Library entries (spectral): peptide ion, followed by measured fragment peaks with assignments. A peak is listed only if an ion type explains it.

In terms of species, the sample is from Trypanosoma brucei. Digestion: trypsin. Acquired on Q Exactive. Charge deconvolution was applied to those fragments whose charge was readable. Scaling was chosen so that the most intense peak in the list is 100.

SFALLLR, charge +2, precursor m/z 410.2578
112.087;1 (Imm-R-NH3)|120.081;24 (Imm-F)|157.134;3 (int AL-CO)|158.093;2 (y1-NH3)|175.119;17 (y1)|185.129;4 (int AL)|
191.118;2 (int FA-CO)|199.180;3 (int LL-CO)|207.113;100 (a2)|219.113;2 (int FA)|227.175;3 (int LL)|235.108;22 (b2)|
271.177;7 (y2-NH3)|288.135;1 (b3-H2O)|288.203;6 (y2)|298.213;4 (int ALL)|306.145;7 (b3)|384.260;4 (y3-NH3)|
401.288;17 (y3)|514.372;28 (y4)|568.384;2 (y5-NH3)|585.409;99 (y5)|732.477;2 (y6)
Certainty: secure, 99%

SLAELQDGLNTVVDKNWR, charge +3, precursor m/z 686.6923
101.072;15 (Imm-Q)|102.056;11 (Imm-E)|159.092;14 (Imm-W)|173.093;14 (int AE-CO)|173.129;100 (a2)|175.120;17 (y1)|
183.114;13 (b2-H2O)|201.087;24 (int AE)|201.124;59 (b2)|216.098;10 (int NT)|228.135;19 (int LN)|242.150;9 (int LQ)|
272.157;13 (b3)|383.195;23 (b4-H2O)|401.202;9 (b4)|475.245;10 (y3)|603.338;19 (y4)|718.363;21 (y5)|
739.375;16 (b7-H2O)|817.434;29 (y6)|916.503;10 (y7)|1131.590;19 (y9)|1301.695;28 (y11)|1416.725;29 (y12)|
1527.771;43 (y13-NH3)|1544.786;27 (y13)|1657.866;27 (y14)|1786.895;18 (y15)
Certainty: secure, 99%

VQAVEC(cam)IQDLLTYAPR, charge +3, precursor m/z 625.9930
133.043;7 (Imm-C(cam))|136.076;62 (Imm-Y)|175.119;13 (y1)|228.133;15 (b2)|255.144;9 (y2-NH3)|299.170;24 (b3)|
343.209;10 (y3)|506.270;39 (y4)|607.316;100 (y5)|720.401;42 (y6)|833.486;11 (y7)|1043.488;9 (b9)
Certainty: secure, 99%

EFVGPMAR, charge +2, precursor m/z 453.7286
102.056;11 (a1)|104.053;8 (Imm-M)|120.081;30 (Imm-F)|127.087;6 (int GP-CO)|129.103;18 (int VG-CO)|155.082;9 (int GP)|
157.097;5 (int VG)|158.093;4 (y1-NH3)|175.119;27 (y1)|237.629;14 (y4²⁺)|246.156;7 (y2)|249.124;37 (a2)|
259.109;7 (b2-H2O)|277.119;12 (b2)|358.176;6 (b3-H2O)|377.197;8 (y3)|457.227;4 (y4-NH3)|474.251;31 (y4)|
514.247;5 (y5-NH3)|531.272;100 (y5)|630.339;44 (y6)
Certainty: secure, 99%